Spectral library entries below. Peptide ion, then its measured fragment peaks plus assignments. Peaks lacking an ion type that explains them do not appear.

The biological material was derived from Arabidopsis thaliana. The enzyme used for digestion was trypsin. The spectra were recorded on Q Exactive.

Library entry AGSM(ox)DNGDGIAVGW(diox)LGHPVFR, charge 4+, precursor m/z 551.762
413.248 9 y7²⁺
446.203 6 internal-AVGW(diox)
501.287 8 y4-NH3
513.760 10 y8-NH3²⁺
518.311 100 y4
522.279 7 y8²⁺
600.321 43 y10²⁺
635.840 51 y11²⁺
649.224 5 b7
655.375 28 y5
712.393 83 y6
746.245 6 b8-H2O
803.267 23 b9-H2O
821.277 24 b9
825.478 42 y7
1026.522 11 y8-NH3
1100.569 76 y9
Estimated confidence: 90%

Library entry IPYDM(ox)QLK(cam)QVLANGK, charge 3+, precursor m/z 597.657
457.774 5 y8²⁺
485.275 4 y5-NH3
514.313 4 y9²⁺
559.963 100 y14³⁺
601.371 17 y6
645.331 5 b10²⁺
677.376 19 y12-CH4SO²⁺
709.384 29 y12²⁺
712.409 10 y7-NH3
729.439 21 y7
758.915 32 y13-CH4SO²⁺
764.332 11 b6
782.398 10 y13-NH3²⁺
790.912 54 y13²⁺
807.441 29 y14-CH4SO²⁺
830.931 3 y14-NH3²⁺
831.425 5 y14-NH3²⁺+i
839.438 53 y14²⁺
877.417 3 b7
897.522 5 y8-NH3
914.543 19 y8
1027.632 9 y9
Estimated confidence: 90%